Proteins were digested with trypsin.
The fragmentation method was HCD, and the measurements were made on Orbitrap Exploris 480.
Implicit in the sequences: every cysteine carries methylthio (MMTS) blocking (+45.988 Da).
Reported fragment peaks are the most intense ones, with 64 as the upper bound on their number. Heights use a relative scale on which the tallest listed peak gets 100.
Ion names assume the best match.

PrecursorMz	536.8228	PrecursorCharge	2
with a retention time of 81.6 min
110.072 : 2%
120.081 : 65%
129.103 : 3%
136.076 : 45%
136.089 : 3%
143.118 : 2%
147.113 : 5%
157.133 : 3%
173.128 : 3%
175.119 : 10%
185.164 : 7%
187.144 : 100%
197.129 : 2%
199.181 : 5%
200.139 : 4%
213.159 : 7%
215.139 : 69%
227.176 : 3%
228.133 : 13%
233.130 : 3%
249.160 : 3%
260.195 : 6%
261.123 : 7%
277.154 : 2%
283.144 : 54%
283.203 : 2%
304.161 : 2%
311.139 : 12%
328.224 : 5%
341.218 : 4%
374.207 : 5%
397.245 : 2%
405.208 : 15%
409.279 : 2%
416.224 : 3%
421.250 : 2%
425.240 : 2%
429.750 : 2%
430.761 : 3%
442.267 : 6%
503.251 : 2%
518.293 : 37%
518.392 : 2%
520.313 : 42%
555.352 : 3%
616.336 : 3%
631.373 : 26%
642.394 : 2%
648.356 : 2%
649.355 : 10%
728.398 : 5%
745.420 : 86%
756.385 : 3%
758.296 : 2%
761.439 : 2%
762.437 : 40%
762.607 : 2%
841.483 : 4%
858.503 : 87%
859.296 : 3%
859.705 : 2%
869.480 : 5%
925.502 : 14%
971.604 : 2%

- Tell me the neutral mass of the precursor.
  Multiplying (m/z − 1.00728) by 2 gives a neutral mass of 1071.631 Da.

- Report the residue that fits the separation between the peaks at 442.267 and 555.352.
  Gap: 113.085 | Match: leucine or isoleucine (L/I) | Residue mass: 113.084

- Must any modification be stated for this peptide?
  None to report.

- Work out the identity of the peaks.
  175.119	y1
304.161	y2
405.208	y3
518.293	y4
631.373	y5
745.420	y6
858.503	y7
429.750	y7++
215.139	b2
328.224	b3
442.267	b4
555.352	b5
728.398	y6-NH3
841.483	y7-NH3
197.129	b2-H2O
425.240	b4-NH3
187.144	a2
199.181	LI-CO internal
200.139	IN-CO internal
227.176	LI internal
228.133	IN internal
341.218	LIN internal

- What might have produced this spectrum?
  TLINILTER 0.99

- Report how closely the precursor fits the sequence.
  +2.1 ppm, based on a calculated m/z of 536.8217.